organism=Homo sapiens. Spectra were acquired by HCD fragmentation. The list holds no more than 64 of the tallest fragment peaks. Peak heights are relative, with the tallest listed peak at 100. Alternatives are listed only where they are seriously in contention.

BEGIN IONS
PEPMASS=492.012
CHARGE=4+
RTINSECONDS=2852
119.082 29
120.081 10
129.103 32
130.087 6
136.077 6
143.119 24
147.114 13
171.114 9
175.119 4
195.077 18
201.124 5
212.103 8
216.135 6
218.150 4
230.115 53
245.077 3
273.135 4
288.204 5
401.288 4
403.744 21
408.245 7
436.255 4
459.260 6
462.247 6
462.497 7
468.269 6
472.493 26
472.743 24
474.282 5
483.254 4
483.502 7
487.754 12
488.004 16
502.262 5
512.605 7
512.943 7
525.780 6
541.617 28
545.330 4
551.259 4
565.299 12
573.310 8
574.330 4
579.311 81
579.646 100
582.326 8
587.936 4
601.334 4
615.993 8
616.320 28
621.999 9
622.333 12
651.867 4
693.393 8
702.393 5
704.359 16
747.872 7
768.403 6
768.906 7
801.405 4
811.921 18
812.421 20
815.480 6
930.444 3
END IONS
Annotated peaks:
mz,ion
120.081,immonium F
129.103,y1-H2O
130.087,y1-NH3
147.114,y1
201.124,y2-NH3
212.103,b2-H2O
216.135,internal SK
218.150,y2
230.115,b2
245.077,internal DE
403.744,y7^2
436.255,y4
459.260,y8-H2O^2
468.269,y8^2
487.754,parent-NH3^4
488.004,parent-NH3^4 M+1
512.605,y13^3
512.943,y13^3 M+1
525.780,y9^2
541.617,y14^3
565.299,y5
573.310,y10-H2O^2
579.311,y15^3
579.646,y15^3 M+1
582.326,y10^2
621.999,y16^3
622.333,y16^3 M+1
693.393,y6
704.359,y12^2
768.403,y13^2
768.906,y13^2 M+1
811.921,y14^2
812.421,y14^2 M+1
Candidates, best first:
* TQISKDELDELKEAFAK (confidence 99%)
Chemical formula: C86H141N21O31
Cleavages seen: 14 of 16
Taxon: Homo sapiens
Neutral mass: 1964.019 Da
Residues whose order the peaks leave open: D6-E7, A14-F15